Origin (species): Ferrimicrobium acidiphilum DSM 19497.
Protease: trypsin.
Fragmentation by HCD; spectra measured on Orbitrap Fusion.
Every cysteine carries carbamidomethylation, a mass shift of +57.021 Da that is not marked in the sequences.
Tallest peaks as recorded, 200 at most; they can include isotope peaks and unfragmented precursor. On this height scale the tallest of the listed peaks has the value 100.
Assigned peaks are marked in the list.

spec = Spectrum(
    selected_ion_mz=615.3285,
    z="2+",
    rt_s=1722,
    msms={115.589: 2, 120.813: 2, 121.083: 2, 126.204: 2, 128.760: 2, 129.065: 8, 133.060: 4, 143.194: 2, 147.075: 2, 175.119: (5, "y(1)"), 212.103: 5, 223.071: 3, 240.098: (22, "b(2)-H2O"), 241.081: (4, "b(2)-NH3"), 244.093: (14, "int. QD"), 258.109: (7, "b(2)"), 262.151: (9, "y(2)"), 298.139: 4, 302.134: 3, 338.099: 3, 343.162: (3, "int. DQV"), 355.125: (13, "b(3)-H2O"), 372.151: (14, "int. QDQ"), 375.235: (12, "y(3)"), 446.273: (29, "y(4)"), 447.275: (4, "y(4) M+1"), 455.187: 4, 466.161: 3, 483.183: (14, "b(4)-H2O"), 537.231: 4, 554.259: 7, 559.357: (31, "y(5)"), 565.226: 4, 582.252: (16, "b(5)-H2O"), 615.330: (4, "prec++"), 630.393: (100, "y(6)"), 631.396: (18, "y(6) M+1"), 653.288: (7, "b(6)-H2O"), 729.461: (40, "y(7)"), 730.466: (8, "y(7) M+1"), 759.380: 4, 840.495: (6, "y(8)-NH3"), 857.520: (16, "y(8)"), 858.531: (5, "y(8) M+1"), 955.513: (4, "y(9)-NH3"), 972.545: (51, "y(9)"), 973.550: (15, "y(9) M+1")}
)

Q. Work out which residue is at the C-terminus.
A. R (arginine).

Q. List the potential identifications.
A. EQDQVALALSR 0.99

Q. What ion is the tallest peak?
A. The peak at m/z 630.393 is assigned to y(6), which represents the last 6 residues (ALALSR), charge 1+.

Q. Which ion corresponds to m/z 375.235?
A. At m/z 375.235: y(3), corresponding to the last 3 residues (LSR), charge 1+.

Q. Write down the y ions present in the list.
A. y1, y2, y3, y4, y5, y6, y7, y8 and y9.

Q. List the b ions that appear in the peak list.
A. b2.